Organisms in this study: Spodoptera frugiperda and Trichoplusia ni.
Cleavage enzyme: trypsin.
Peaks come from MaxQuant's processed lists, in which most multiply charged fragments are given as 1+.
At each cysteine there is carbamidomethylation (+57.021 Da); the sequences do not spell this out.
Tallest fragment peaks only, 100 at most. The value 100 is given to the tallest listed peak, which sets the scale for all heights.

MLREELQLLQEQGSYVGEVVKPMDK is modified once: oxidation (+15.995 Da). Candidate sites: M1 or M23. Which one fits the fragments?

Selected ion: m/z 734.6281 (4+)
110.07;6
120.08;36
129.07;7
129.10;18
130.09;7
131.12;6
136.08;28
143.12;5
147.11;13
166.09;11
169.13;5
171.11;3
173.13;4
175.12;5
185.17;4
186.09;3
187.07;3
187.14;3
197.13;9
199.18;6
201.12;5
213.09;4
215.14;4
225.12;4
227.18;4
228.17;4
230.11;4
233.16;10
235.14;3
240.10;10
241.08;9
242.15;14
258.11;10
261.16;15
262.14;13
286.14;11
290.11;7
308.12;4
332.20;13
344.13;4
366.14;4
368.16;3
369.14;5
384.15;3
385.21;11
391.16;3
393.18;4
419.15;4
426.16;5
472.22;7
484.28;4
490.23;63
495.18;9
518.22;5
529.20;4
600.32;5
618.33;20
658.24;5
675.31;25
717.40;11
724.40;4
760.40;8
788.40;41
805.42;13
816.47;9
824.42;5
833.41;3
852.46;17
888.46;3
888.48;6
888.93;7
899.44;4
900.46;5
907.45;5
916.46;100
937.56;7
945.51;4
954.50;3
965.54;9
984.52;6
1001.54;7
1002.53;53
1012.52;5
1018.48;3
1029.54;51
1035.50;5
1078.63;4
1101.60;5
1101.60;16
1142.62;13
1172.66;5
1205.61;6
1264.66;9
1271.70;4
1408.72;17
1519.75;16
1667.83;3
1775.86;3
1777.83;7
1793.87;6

Localization to M1 is in line with y4 at 490.23, b7 at 916.46 and y9 at 1002.53; localization to M23 is not. It is on M1, making the peptide M[+15.9949]LREELQLLQEQGSYVGEVVKPMDK.

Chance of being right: 0.99
Identified fragments: {"b7": 916.46, "y4": 490.23, "y9": 1002.53, "b8": 1029.54, "b6": 788.40, "imm. Y": 136.08, "b5": 675.31, "y5": 618.33, "y1-H2O": 129.10, "y13": 1408.72, "b7-CH4SO": 852.46, "y14-NH3": 1519.75, "int. LQ": 242.15, "b9": 1142.62, "y1": 147.11, "y2": 262.14, "int. VGE": 286.14, "y6": 717.40, "int. VGEV": 385.21, "int. QE": 258.11, "int. QE-H2O": 240.10, "y11": 1264.66, "b2-CH4SO": 197.13, "b8-CH4SO": 965.54, "y7": 816.47, "a6": 760.40, "int. GSY-H2O": 290.11, "y16-NH3++": 888.93, "y1-NH3": 130.09, "y4-H2O": 472.22, "a8": 1001.54, "int. LL-CO": 199.18, "y16": 1793.87, "y9-H2O": 984.52, "y5-H2O": 600.32, "y10": 1101.60, "int. PMD": 344.13, "b9-CH4SO": 1078.63, "int. LL": 227.18, "int. VK": 228.17, "int. GSY": 308.12, "y8": 945.51, "b7-NH3": 899.44, "y3": 393.18, "b6-CH4SO": 724.40, "int. QE-CO": 230.11, "int. ELQL": 484.28, "int. QG": 186.09, "y16-H2O": 1775.86, "a7": 888.46, "y15++": 833.41, "int. GE": 187.07}